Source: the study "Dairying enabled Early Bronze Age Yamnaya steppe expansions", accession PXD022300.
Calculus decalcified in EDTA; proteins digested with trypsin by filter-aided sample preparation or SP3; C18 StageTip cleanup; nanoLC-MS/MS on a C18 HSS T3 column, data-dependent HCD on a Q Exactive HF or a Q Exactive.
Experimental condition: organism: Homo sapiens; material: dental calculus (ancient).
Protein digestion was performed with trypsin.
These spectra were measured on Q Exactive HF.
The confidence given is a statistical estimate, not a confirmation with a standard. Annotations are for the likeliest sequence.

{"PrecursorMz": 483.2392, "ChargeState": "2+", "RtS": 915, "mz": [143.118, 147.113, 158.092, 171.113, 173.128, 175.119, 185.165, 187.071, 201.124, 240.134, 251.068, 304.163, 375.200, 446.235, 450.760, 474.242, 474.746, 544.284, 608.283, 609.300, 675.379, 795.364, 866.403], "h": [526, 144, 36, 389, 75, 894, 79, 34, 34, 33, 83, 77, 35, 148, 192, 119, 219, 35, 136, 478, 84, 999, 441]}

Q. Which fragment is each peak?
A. 175.12 (y1 +R), 304.16 (y2 +Q(+0.98)), 375.20 (y3 +A), 446.24 (y4 +A), 609.30 (y5 +Y), 795.36 (y7 +GE), 866.40 (y8 +A), 171.11 (b2 +VA), 158.09 (y1-17), 143.12 (a2), 187.07 (GE internal)

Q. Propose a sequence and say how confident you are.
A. VAGEYAAQ(+0.98)R
Assignment confidence: almost certain, 99%
Close rivals: n/a